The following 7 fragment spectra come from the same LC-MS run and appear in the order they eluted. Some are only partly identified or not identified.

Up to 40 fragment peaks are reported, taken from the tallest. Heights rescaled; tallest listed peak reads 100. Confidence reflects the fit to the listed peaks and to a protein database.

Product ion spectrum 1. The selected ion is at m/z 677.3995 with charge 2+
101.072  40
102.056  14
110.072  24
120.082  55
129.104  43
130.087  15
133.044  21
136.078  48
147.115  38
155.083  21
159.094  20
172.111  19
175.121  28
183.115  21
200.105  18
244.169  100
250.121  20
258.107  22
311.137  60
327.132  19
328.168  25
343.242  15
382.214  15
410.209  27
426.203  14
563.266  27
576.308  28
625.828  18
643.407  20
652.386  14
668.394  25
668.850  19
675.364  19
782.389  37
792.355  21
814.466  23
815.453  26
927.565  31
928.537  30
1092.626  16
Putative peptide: QAQVIQETIVPK, secure, 99%
Source protein: Splicing factor 3A subunit 1 (SF3A1, Q15459) | Residues: 133-144 | Protein's organism: Homo sapiens | Neutral mass: 1352.784 Da
Peak labels:
a1+: 101.072
immonium E: 102.056
y1-H2O+: 129.104
y1-NH3+: 130.087
y1+: 147.115
a2+: 172.111
b2+: 200.105
y2+: 244.169
b3-NH3+: 311.137
b3+: 328.168
y3+: 343.242
b4-NH3+: 410.209
p-H2O++: 668.394
y8+: 927.565
b10-H2O+: 1092.626

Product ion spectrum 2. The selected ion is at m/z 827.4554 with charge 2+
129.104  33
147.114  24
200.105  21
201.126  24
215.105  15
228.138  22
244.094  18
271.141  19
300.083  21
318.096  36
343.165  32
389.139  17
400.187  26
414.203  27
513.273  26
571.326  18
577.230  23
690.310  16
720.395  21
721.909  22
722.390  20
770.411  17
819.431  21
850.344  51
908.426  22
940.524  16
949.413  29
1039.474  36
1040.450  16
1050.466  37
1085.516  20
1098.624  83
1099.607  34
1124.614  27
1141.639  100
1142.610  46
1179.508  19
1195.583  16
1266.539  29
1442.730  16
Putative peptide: no confident match
Neutral mass: 1652.896 Da

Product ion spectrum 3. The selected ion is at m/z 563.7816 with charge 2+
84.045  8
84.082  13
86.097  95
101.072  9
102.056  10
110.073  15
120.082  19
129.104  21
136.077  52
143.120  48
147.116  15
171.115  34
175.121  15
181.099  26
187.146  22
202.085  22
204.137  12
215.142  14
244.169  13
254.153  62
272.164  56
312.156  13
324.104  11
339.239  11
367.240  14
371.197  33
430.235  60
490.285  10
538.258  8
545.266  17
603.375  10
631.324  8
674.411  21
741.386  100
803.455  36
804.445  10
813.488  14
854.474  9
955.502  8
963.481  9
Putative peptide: YC[Carbamidomethyl]EALAMLR, probable, 95%
Source protein: Aspartate--tRNA ligase, cytoplasmic (DARS1, P14868) | Residues: 348-356 | Protein's organism: Homo sapiens | Neutral mass: 1125.549 Da
Peak labels:
immonium E-H2O: 84.045
immonium L/I: 86.097
immonium E: 102.056
immonium Y: 136.077
y1+: 175.121
b2+: 324.104
y4+: 490.285
y5+: 603.375
y6+: 674.411
y7+: 803.455
y8+: 963.481

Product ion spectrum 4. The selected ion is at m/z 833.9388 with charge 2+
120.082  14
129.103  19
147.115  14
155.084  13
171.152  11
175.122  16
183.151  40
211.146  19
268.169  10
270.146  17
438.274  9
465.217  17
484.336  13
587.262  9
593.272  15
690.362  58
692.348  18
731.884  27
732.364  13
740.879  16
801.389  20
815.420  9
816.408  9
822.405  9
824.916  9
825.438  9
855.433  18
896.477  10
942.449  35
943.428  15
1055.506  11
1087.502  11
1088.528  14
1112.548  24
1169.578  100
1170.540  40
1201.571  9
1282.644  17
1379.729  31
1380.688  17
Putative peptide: VSTPIGGLSYVQGC[Carbamidomethyl]TK, secure, 99%
Source protein: Medium-chain acyl-CoA ligase ACSF2, mitochondrial (ACSF2, Q96CM8) | Residues: 51-66 | Protein's organism: Homo sapiens | Neutral mass: 1665.863 Da
Peak labels:
y1-H2O+: 129.103
y1+: 147.115
int(PI-CO): 183.151
int(PI): 211.146
int(PIG): 268.169
b3-H2O+: 270.146
int(PIGGL): 438.274
y4+: 465.217
y5+: 593.272
y13++: 690.362
y6+: 692.348
y14-H2O++: 731.884
y14-NH3++: 732.364
y14++: 740.879
p-H2O++: 824.916
p-NH3++: 825.438
y8+: 942.449
y10+: 1112.548
y11+: 1169.578
y12+: 1282.644
y13+: 1379.729

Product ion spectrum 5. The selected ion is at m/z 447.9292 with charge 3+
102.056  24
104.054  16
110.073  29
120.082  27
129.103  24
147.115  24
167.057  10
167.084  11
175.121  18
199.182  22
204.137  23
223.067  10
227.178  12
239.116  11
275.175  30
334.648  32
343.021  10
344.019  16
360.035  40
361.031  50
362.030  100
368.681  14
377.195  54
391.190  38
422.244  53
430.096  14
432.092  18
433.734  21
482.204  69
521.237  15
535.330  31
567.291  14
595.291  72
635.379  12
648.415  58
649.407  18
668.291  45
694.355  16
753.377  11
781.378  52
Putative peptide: HTDQLVLIFAGK, secure, 99%
Source protein: Ubiquilin-1 (UBQLN1, Q9UMX0) | Residues: 72-83 | Protein's organism: Homo sapiens | Neutral mass: 1340.766 Da
Peak labels:
immonium H: 110.073
immonium F: 120.082
y1-H2O+: 129.103
y1+: 147.115
y2+: 204.137
b2+: 239.116
y3+: 275.175
y4+: 422.244
b4+: 482.204
y5+: 535.330
a5+: 567.291
b5+: 595.291
y6+: 648.415
b6+: 694.355

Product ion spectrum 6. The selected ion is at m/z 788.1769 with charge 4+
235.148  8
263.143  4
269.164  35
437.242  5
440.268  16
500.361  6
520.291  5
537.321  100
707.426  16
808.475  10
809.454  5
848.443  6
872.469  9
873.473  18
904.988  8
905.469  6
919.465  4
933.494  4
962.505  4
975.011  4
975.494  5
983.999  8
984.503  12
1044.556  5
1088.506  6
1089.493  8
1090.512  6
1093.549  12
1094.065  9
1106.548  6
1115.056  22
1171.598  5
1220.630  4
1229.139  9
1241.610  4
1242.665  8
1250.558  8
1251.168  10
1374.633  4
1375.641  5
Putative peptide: VYEGERPLTK[Carbamyl]DNHLLGTFDLTGIPPAPR, outside chance, 30%
Neutral mass: 3148.678 Da
Peak labels:
a2+: 235.148
b2+: 263.143
y5++: 269.164
y4+: 440.268
y5-NH3+: 520.291
y5+: 537.321
y7+: 707.426
y8+: 808.475
b14++: 848.443
b15++: 904.988
b16++: 933.494
b17-H2O++: 975.011
b17-NH3++: 975.494
b17++: 983.999
b17++ iso1: 984.503
y19-NH3++: 1044.556
b19-NH3++: 1106.548
b19++: 1115.056
b20++: 1171.598
b22-H2O++: 1241.610

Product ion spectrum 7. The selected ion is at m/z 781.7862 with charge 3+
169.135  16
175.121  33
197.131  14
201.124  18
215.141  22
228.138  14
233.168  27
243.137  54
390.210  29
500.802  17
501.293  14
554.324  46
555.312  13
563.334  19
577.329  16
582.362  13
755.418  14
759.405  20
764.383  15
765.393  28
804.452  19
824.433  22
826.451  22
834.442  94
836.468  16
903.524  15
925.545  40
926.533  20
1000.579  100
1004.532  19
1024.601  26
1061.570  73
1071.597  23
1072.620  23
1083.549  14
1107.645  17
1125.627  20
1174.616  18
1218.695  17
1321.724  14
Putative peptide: TGILRPGMVVTFAPVNITTEVK, probable, 90%
Source protein: Elongation factor 1-alpha 2 (EEF1A2, Q05639) | Residues: 269-290 | Protein's organism: Homo sapiens | Neutral mass: 2342.337 Da
Peak labels:
y9++: 500.802
b11-H2O++: 554.324
b11++: 563.334
y5+: 577.329
y7+: 804.452
b8+: 826.451
y8+: 903.524
b9+: 925.545
y9+: 1000.579
b10+: 1024.601
y10+: 1071.597
b11-H2O+: 1107.645
b11+: 1125.627
y11+: 1218.695

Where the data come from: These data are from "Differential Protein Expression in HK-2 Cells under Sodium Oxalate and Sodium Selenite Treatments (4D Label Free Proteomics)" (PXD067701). The material is from Homo sapiens. Sample conditions: strain: HK-2; material: cells. The digestion used trypsin. Acquisition details: instrument Q Exactive, fragmentation HCD.